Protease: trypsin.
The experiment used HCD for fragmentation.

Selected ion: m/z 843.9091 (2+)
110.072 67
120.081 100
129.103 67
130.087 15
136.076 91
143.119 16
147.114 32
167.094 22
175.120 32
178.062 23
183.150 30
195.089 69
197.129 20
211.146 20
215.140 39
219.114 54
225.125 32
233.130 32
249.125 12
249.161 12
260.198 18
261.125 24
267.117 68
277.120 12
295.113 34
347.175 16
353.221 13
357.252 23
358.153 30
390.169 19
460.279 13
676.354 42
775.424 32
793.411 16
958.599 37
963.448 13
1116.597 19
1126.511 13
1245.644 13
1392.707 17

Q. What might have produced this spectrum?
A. YMFENNLVSEAELK
Estimated probability: 0.99

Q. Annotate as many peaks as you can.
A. 120.081 immonium F | 129.103 y1-H2O+ | 130.087 y1-NH3+ | 136.076 immonium Y | 147.114 y1+ | 260.198 y2+ | 267.117 a2+ | 295.113 b2+ | 460.279 y4+ | 676.354 y6+ | 775.424 y7+ | 1116.597 y10+ | 1245.644 y11+ | 1392.707 y12+

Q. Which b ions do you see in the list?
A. b2.

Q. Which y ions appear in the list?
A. y1, y2, y4, y6, y7, y10, y11 and y12.

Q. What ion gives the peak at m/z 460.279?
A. It is y4+ at m/z 460.279: the last 4 residues (AELK), charge 1+.

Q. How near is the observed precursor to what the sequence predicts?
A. From the calculated m/z, 843.9058, an error of +3.9 ppm follows.